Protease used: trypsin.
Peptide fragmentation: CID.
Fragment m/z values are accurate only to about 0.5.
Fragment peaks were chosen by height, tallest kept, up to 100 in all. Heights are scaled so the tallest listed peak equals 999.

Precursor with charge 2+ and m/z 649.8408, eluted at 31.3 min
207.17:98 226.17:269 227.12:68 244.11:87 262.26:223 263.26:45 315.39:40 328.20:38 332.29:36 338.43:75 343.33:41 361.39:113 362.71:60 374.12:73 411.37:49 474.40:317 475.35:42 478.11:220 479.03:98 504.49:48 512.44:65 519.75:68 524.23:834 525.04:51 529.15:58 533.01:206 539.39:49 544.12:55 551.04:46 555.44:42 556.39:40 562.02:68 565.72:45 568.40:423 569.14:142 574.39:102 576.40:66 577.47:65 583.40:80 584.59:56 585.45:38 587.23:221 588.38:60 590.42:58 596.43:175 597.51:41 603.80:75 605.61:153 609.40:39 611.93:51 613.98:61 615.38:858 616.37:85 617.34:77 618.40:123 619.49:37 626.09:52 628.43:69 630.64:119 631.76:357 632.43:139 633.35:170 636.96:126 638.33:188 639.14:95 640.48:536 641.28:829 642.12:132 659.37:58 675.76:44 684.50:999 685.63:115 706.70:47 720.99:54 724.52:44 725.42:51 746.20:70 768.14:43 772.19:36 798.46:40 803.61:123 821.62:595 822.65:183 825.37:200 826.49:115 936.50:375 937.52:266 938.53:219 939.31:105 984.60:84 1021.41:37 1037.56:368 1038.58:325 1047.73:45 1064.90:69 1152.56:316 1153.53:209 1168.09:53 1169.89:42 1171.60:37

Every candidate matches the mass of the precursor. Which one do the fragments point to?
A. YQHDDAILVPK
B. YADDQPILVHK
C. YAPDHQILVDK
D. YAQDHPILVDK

Selected: D, YAQDHPILVDK. The b and y ion matches total 11 for A, 9 for B, 15 for C and 20 for D.

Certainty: very high
Interpreted peaks: y6 = 684.50, b5 = 615.38, parent-H2O(2+) = 641.28, y7 = 821.62, y10(2+) = 568.40, y8 = 936.50, b9 = 1037.56, y4 = 474.40, b10 = 1152.56, y8 M+1 = 937.52, y2 = 262.26, y5 or a5 = 587.23, b4 = 478.11, b10 M+1 = 1153.53, y9(2+) = 533.01, b7 = 825.37, y7 M+1 = 822.65, y7-H2O = 803.61, y6 M+1 = 685.63, b7 M+1 = 826.49, y3 = 361.39, a2 = 207.17, y2-H2O = 244.11, b5 M+1 = 616.37, y4 M+1 = 475.35